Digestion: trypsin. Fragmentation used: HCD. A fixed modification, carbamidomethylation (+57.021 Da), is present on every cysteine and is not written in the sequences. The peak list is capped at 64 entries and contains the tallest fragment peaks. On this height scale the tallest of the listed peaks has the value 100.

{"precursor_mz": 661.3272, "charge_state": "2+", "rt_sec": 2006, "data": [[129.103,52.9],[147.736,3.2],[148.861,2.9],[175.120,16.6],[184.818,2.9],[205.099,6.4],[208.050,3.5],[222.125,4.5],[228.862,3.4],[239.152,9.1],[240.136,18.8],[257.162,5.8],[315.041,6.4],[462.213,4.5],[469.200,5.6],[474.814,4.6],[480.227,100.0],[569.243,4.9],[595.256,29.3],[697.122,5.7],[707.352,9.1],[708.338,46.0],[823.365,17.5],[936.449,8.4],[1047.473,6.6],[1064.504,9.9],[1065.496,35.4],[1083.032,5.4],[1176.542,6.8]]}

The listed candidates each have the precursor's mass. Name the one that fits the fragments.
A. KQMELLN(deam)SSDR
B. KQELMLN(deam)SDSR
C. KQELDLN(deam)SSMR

Answer: C (KQELDLN(deam)SSMR).

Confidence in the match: near certain, 99%
Interpreted peaks:
* 480.227 = y4
* 708.338 = y6
* 1065.496 = y9
* 595.256 = y5
* 240.136 = b2-17
* 823.365 = y7
* 175.120 = y1
* 239.152 = b2-18
* 936.449 = y8
* 1176.542 = y10-17
* 1047.473 = y9-18
* 257.162 = b2
* 462.213 = y4-18